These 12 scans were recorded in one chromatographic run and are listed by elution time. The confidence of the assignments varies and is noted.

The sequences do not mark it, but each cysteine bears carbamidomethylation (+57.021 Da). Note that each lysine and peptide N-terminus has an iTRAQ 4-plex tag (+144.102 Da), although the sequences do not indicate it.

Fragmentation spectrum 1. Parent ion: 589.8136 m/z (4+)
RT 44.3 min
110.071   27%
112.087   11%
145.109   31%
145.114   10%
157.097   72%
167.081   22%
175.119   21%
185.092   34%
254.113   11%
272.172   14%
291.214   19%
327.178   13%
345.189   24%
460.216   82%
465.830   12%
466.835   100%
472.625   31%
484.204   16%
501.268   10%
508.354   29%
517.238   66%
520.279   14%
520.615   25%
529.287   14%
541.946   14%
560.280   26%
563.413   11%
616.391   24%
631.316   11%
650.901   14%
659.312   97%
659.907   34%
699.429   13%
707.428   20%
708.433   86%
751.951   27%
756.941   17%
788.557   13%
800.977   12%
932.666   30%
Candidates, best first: {"AEDGAAPSPSSET(ph)PKKK": "95%"}
Calculated monoisotopic mass: 2355.2170 Da | Protein match: Myristoylated alanine-rich C-kinase substrate (Marcks, P26645) | Residues: 131-147 | Observed mass: 2355.225 Da
Peak assignments: 145.109 = cleaved tag; 157.097 = internal PS-28; 167.081 = internal PS-18; 185.092 = internal PS; 291.214 = y1; 327.178 = b2-18; 345.189 = b2; 460.216 = b3; 466.835 = y4(2+); 508.354 = y5-98(2+); 517.238 = b4; 563.413 = y2; 616.391 = y7-98(2+); 631.316 = a6; 659.312 = b6; 659.907 = y8-98(2+); 708.433 = y9-98(2+); 751.951 = y10-98(2+); 932.666 = y4

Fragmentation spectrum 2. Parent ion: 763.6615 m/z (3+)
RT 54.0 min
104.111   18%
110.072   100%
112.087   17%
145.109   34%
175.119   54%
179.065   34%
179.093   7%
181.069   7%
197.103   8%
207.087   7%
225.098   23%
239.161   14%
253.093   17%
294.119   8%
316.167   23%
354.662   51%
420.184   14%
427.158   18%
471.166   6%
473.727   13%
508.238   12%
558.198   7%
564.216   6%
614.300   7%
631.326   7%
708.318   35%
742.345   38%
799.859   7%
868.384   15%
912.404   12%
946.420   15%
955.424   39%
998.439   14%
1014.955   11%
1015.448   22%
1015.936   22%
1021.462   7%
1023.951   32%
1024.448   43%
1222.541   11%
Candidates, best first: {"HSSHDMLSHS(ph)WEGNRER": "90%", "HSSHDMLS(ph)HSWEGNRER": "10%"}
Calculated monoisotopic mass: 2287.9664 Da | Protein match: Tight junction protein 2 (Tjp2, Q9Z0U1) | Residues: 138-154 | Observed mass: 2287.963 Da
Peak assignments under the best match: 110.072 = imm H; 112.087 = imm R-17; 145.109 = cleaved tag; 175.119 = y1; 197.103 = internal SH-28; 207.087 = internal SH-18; 225.098 = internal SH; 253.093 = internal HD; 316.167 = y5(2+); 354.662 = b5(2+); 420.184 = b6(2+); 427.158 = internal SSHD; 471.166 = internal SHDM; 473.727 = y7(2+); 508.238 = y8-98(2+); 614.300 = y5-17; 631.326 = y5; 708.318 = b5; 799.859 = y13-98(2+); 868.384 = y14-98(2+); 955.424 = y16-98(2+); 1021.462 = b8-18

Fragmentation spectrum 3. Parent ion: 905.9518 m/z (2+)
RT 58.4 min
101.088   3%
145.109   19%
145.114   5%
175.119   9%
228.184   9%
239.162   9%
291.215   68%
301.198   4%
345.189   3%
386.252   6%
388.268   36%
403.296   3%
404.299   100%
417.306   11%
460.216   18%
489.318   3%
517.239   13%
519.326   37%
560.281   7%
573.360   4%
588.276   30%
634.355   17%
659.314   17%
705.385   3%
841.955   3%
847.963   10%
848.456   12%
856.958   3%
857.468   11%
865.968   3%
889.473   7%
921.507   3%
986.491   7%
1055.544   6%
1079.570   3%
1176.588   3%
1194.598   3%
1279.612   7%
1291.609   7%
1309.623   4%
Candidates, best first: {"KSS(ph)FSNSADDIK": "40%", "KS(ph)SFSNSADDIK": "25%", "KSSFS(ph)NSADDIK": "20%", "KSSFSNS(ph)ADDIK": "10%"}
Protein match: Chromobox protein homolog 5 (Cbx5, Q61686) | Residues: 91-102 | Observed mass: 1809.889 Da
Peak assignments under the best match: 145.109 = cleaved tag; 291.215 = y1; 404.299 = y2; 417.306 = b1; 519.326 = y3; 573.360 = b3-98; 634.355 = y4; 705.385 = y5; 856.958 = parent-98(2+); 921.507 = b6-98; 1079.570 = b8-98; 1194.598 = b9-98; 1309.623 = b10-98

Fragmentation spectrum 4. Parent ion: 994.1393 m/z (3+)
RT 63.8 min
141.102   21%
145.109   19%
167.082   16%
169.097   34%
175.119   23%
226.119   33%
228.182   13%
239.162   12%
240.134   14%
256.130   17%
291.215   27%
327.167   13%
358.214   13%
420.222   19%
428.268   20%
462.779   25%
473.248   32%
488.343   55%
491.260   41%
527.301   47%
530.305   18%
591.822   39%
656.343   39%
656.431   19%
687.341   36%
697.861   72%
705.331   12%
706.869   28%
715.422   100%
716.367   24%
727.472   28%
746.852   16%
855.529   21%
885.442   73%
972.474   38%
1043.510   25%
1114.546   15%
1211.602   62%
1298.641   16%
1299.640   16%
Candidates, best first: {"AKPAAQS(ph)EEETATSPAASPTPQSAER": "99%"}
Calculated monoisotopic mass: 2979.4066 Da | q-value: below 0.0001 | Protein match: Eukaryotic translation initiation factor 3 subunit B (Eif3b, Q8JZQ9) | Residues: 62-87 | Observed mass: 2979.396 Da
Peak assignments: 141.102 = internal PA-28; 145.109 = cleaved tag; 169.097 = internal PA; 175.119 = y1; 226.119 = internal PQ; 240.134 = internal PAA; 256.130 = internal SPA; 327.167 = internal TPQ; 428.268 = b6(2+); 462.779 = b7-98(2+); 488.343 = b2; 527.301 = b8-98(2+); 591.822 = b9-98(2+); 656.343 = b10-98(2+); 656.431 = b4; 687.341 = y6; 705.331 = b10(2+); 706.869 = b11-98(2+); 727.472 = b5; 746.852 = b11-18(2+); 855.529 = b6; 885.442 = y8; 972.474 = y9; 1043.510 = y10; 1114.546 = y11; 1211.602 = y12; 1298.641 = y13; 1299.640 = y13 iso1

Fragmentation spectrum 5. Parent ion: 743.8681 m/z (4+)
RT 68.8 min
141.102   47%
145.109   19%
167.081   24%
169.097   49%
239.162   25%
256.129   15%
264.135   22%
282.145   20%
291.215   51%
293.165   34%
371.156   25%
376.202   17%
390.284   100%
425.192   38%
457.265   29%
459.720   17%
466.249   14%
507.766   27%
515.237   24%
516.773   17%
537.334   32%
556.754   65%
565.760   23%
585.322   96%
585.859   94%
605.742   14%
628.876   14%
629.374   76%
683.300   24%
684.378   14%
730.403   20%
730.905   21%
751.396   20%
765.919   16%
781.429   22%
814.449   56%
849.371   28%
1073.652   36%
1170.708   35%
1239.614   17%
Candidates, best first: {"RSS(ph)QPS(ph)PTTVPASDSPPAKQDVK": "50%", "RS(ph)SQPS(ph)PTTVPASDSPPAKQDVK": "45%"}
Protein match: MAP7 domain-containing protein 1 (Map7d1, A2AJI0) | Residues: 113-135 | Observed mass: 2971.443 Da
Peak assignments under the best match: 141.102 = internal PA-28; 145.109 = cleaved tag; 169.097 = internal PA; 256.129 = internal PAS; 264.135 = internal SPP-18; 282.145 = internal SPP; 291.215 = y1; 293.165 = b4-98(2+); 371.156 = internal PASD; 390.284 = y2; 425.192 = b6-98(2+); 457.265 = b3-98; 537.334 = y7(2+); 585.322 = b4-98; 585.859 = y8(2+); 629.374 = y9(2+); 683.300 = b4; 684.378 = internal PAKQD; 730.403 = y11(2+); 730.905 = y11(2+) iso1; 765.919 = y12(2+); 781.429 = internal PPAKQD; 814.449 = y13(2+); 849.371 = b6-98; 1073.652 = y7; 1170.708 = y8

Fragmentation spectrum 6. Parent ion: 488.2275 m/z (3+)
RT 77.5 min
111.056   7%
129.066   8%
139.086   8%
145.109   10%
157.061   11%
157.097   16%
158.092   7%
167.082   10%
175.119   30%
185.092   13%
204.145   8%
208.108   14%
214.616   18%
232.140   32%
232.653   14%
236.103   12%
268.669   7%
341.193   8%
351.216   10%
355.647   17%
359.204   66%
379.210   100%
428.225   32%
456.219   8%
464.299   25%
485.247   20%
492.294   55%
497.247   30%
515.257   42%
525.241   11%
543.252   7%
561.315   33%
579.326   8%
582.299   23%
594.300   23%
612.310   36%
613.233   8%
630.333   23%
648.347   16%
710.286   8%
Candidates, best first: {"SFISSSPSS(ph)PSR": "95%"}
Calculated monoisotopic mass: 1461.6623 Da | Protein match: Sorbin and SH3 domain-containing protein 2 (Sorbs2, Q3UTJ2) | Residues: 374-385 | Observed mass: 1461.661 Da
Peak assignments: 145.109 = cleaved tag; 157.097 = internal SP-28; 158.092 = y1-17; 167.082 = internal SP-18; 175.119 = y1; 185.092 = internal SP; 204.145 = a1; 214.616 = y4-98(2+); 232.140 = b1; 341.193 = y3-18; 351.216 = a2; 355.647 = y6(2+); 359.204 = y3; 379.210 = b2; 428.225 = y4-98; 464.299 = a3; 492.294 = b3; 515.257 = y5-98; 561.315 = b4-18; 579.326 = b4; 612.310 = y6-98; 613.233 = y5; 648.347 = b5-18; 710.286 = y6

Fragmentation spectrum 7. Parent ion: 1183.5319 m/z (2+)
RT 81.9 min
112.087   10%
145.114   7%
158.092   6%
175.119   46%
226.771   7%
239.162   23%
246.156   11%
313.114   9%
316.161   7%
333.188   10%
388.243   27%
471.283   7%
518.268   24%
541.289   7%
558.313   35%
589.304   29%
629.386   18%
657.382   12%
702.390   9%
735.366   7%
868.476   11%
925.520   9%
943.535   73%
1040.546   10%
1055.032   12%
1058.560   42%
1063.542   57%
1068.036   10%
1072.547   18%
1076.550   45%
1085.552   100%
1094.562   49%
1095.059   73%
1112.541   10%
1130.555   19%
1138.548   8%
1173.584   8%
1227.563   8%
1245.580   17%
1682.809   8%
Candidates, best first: {"SRTS(ph)VQT(ph)EDDQLIAGQSAR": "55%", "SRT(ph)SVQT(ph)EDDQLIAGQSAR": "35%", "S(ph)RTSVQT(ph)EDDQLIAGQSAR": "5%"}
Observed mass: 2365.049 Da
Peak assignments under the best match: 112.087 = imm R-17; 158.092 = y1-17; 175.119 = y1; 246.156 = y2; 316.161 = y3-17; 333.188 = y3; 388.243 = b2; 471.283 = b3-18; 518.268 = y5; 558.313 = b4-98; 589.304 = y6; 657.382 = b5-98; 702.390 = y7; 925.520 = y9-18; 943.535 = y9; 1040.546 = y10-18; 1058.560 = y10; 1173.584 = y11

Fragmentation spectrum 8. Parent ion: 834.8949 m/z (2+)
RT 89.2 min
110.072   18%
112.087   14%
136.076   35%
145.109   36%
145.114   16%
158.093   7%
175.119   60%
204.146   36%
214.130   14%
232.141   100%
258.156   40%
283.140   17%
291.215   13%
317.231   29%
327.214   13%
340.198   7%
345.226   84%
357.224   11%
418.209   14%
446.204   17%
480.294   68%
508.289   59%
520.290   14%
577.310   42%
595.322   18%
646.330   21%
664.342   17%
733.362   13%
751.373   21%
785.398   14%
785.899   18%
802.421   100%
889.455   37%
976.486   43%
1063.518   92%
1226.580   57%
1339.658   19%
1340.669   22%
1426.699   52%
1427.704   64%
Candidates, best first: {"SLYSSSPGGAYVT(ph)R": "99%"}
Calculated monoisotopic mass: 1667.7678 Da | Protein match: Vimentin (Vim, P20152) | Residues: 51-64 | Observed mass: 1667.775 Da
Peak assignments: 112.087 = imm R-17; 136.076 = imm Y; 145.109 = cleaved tag; 158.093 = y1-17; 175.119 = y1; 204.146 = a1; 232.141 = b1; 258.156 = y2-98; 283.140 = internal PGGA; 317.231 = a2; 327.214 = b2-18; 345.226 = b2; 357.224 = y3-98; 446.204 = internal PGGAY; 480.294 = a3; 508.289 = b3; 520.290 = y4-98; 577.310 = b4-18; 595.322 = b4; 664.342 = b5-18; 751.373 = b6-18; 785.899 = parent-98(2+); 802.421 = y8-98; 889.455 = y9-98; 976.486 = y10-98; 1063.518 = y11-98; 1226.580 = y12-98; 1339.658 = y13-98; 1340.669 = y13-98 iso1

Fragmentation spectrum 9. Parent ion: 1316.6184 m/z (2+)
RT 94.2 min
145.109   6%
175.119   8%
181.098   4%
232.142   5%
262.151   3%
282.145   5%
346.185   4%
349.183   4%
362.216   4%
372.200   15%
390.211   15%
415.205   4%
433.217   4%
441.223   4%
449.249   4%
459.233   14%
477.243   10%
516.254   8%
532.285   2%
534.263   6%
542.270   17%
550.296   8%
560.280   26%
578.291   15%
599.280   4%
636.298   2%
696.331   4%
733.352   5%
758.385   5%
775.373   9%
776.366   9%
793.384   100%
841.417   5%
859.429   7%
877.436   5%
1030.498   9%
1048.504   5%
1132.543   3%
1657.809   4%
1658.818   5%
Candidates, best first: {"SGTSTPTTPGSTAIT(ph)PGTPPSYSSR": "45%", "SGTSTPTTPGS(ph)TAITPGTPPSYSSR": "25%", "SGTSTPTTPGST(ph)AITPGTPPSYSSR": "15%", "SGTSTPTTPGSTAITPGT(ph)PPSYSSR": "10%"}
Protein match: Microtubule-associated protein 2 (Map2, P20357) | Residues: 1592-1616 | Observed mass: 2631.222 Da
Peak assignments under the best match: 145.109 = cleaved tag; 175.119 = y1; 232.142 = b1; 262.151 = y2; 282.145 = internal PPS; 349.183 = y3; 362.216 = a3; 372.200 = b3-18; 390.211 = b3; 449.249 = a4; 459.233 = b4-18; 477.243 = b4; 550.296 = a5; 560.280 = b5-18; 578.291 = b5; 599.280 = y5; 696.331 = y6; 758.385 = b7-18; 775.373 = y7-18; 793.384 = y7; 859.429 = b8-18; 877.436 = b8; 1030.498 = y10-18; 1048.504 = y10; 1657.809 = y17-98; 1658.818 = y17-98 iso1

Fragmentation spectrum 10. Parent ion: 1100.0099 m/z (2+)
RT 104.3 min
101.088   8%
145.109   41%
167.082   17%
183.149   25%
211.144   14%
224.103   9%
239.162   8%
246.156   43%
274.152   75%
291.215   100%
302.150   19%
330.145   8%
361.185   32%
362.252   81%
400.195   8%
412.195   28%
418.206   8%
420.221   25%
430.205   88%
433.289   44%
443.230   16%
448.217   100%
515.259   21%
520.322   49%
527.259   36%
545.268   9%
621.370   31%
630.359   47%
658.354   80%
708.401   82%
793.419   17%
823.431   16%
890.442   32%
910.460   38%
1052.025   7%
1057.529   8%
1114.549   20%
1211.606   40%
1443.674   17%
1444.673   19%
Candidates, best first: {"ESSPLYS(ph)PGFSDSTSAAK": "99%"}
Calculated monoisotopic mass: 2198.0024 Da | Protein match: Microtubule-associated protein 1B (Map1b, P14873) | Residues: 1787-1804 | Observed mass: 2198.005 Da
Peak assignments: 145.109 = cleaved tag; 183.149 = internal PL-28; 211.144 = internal PL; 246.156 = a1; 274.152 = b1; 291.215 = y1; 302.150 = internal PGF; 361.185 = b2; 362.252 = y2; 420.221 = a3; 430.205 = b3-18; 433.289 = y3; 448.217 = b3; 520.322 = y4; 527.259 = b4-18; 545.268 = b4; 621.370 = y5; 630.359 = a5; 658.354 = b5; 708.401 = y6; 823.431 = y7; 890.442 = b7-98; 910.460 = y8; 1057.529 = y9; 1114.549 = y10; 1211.606 = y11

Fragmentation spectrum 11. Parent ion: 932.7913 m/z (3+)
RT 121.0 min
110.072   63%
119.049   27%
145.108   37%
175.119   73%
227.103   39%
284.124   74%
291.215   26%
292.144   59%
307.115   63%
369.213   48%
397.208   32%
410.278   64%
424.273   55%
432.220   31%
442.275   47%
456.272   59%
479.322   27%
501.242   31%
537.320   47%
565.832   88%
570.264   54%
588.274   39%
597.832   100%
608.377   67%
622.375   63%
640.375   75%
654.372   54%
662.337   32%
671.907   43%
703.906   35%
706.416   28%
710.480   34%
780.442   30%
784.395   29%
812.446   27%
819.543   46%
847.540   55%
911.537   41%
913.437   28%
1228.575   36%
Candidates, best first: {"M(ox)LPKHPEGIVSEVEM(ox)LSS(ph)QER": "85%"}
Calculated monoisotopic mass: 2795.3479 Da | Protein match: A-kinase anchor protein 12 (Akap12, Q9WTQ5) | Residues: 472-492 | Observed mass: 2795.352 Da
Peak assignments: 110.072 = imm H; 145.108 = cleaved tag; 175.119 = y1; 284.124 = internal PEG; 292.144 = b1; 397.208 = internal PEGI; 432.220 = y3; 456.272 = b5(2+); 501.242 = y4-98; 588.274 = y5-98; 597.832 = b8(2+); 654.372 = b9(2+); 703.906 = b10(2+); 710.480 = b4-64; 847.540 = b5-64; 911.537 = b5

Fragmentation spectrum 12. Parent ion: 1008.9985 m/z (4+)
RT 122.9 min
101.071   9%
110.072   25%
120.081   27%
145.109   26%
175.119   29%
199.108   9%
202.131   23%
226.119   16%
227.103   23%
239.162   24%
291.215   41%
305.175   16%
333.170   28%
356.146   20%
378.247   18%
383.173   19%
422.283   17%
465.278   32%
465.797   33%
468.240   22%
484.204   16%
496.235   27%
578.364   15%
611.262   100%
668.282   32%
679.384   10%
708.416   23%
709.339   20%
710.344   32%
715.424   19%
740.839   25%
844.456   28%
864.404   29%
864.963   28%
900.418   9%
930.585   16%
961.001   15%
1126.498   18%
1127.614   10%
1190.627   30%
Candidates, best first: {"GMYDGPVFDLTTTPKGGT(ph)PAGSTRGS(ph)PTRPNPPVR": "20%", "GMYDGPVFDLTTT(ph)PKGGTPAGSTRGS(ph)PTRPNPPVR": "15%", "GMYDGPVFDLTTTPKGGT(ph)PAGS(ph)TRGSPTRPNPPVR": "5%", "GMYDGPVFDLT(ph)TTPKGGTPAGSTRGS(ph)PTRPNPPVR": "5%"}
Observed mass: 4031.965 Da
Peak assignments under the best match: 120.081 = imm F; 145.109 = cleaved tag; 175.119 = y1; 199.108 = internal TP; 202.131 = b1; 226.119 = internal PAG; 305.175 = a2; 333.170 = b2; 468.240 = a3; 496.235 = b3; 611.262 = b4; 668.282 = b5; 679.384 = y6; 864.404 = b7; 864.963 = y17-98(2+); 1126.498 = b9

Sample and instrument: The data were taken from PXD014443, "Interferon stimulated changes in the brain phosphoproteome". Species: Mus musculus. Urea/thiourea lysis, reduction/alkylation, trypsin digestion, 4-plex iTRAQ labelling, phosphopeptide enrichment into single, multi and non-phosphorylated pools, offline HILIC fractionation (10 fractions), DDA on Q Exactive Plus. Sample conditions: material: primary astrocytes; extract: singly phosphorylated peptides; fraction: 2. The enzyme used for digestion was trypsin.